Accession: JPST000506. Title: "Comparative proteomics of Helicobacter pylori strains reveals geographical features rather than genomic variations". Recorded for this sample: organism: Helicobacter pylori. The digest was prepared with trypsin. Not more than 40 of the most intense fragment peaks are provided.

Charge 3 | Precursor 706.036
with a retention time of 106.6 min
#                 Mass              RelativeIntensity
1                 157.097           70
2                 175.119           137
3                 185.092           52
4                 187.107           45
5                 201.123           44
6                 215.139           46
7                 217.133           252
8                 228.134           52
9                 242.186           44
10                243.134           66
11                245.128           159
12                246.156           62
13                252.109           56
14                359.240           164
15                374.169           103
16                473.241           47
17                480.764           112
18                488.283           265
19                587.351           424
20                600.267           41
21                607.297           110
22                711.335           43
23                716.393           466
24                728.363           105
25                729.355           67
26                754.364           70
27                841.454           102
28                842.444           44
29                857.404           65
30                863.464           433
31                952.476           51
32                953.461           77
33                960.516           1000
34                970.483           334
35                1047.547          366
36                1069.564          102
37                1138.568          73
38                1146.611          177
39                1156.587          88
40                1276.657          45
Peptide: IKENENLEVSPFEVELAR
ID confidence: very strong, 99%
Other candidates: none found
Modifications: none | Chemical formula: C93H150N24O32 | Calculated mass: 2115.0848 Da | Explained intensity: 88% | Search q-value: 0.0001 | From protein: Carbamoyl phosphate synthase large chain (carB, O25577) | Position in protein: 495-512 | Taxon: Helicobacter pylori | Measured neutral mass: 2115.086 Da
Annotation:
960.516 → y8
716.393 → y6
863.464 → y7
587.351 → y5
1047.547 → y9
970.483 → b8
488.283 → y4
217.133 → internal PF-CO
1146.611 → y10
359.240 → y3
245.128 → internal PF
175.119 → y1
480.764 → y8^2
728.363 → b6
374.169 → internal PFE
1156.587 → b10
953.461 → b8-NH3
1138.568 → b10-H2O
157.097 → internal SP-CO
243.134 → internal LE
246.156 → y2
228.134 → internal NL
185.092 → internal SP
952.476 → b8-H2O
473.241 → internal PFEV
215.139 → internal LE-CO
187.107 → internal VS
242.186 → b2
711.335 → b6-NH3